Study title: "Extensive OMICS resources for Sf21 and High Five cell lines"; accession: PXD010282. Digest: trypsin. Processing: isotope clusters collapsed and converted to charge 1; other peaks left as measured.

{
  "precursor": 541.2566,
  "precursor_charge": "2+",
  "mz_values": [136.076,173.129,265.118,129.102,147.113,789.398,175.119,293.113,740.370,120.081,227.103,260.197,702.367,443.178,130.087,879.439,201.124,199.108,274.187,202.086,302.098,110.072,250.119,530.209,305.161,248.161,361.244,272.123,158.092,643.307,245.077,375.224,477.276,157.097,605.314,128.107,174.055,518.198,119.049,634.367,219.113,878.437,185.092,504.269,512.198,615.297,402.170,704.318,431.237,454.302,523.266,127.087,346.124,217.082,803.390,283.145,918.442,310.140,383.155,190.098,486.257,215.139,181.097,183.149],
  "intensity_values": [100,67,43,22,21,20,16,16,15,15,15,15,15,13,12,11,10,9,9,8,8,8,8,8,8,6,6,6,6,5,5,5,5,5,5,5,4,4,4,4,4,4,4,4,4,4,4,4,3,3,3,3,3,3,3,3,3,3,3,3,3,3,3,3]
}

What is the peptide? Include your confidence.
YESPTEDLK (near certain)

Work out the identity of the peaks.
129.10 y1-H2O, 130.09 y1-NH3, 136.08 Imm-Y, 147.11 y1, 157.10 int(SP-CO), 181.10 int(PT-H2O), 185.09 int(SP), 199.11 int(PT), 217.08 int(ES), 245.08 int(ED), 260.20 y2, 265.12 a2, 293.11 b2, 346.12 int(TED), 375.22 y3, 443.18 int(PTED), 486.26 y4-H2O, 504.27 y4, 605.31 y5, 702.37 y6, 789.40 y7, 918.44 y8

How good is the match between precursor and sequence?
theoretical_mz=541.2560; error=+1.0 ppm.

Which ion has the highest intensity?
It is Imm-Y at m/z 136.076: the immonium ion of tyrosine.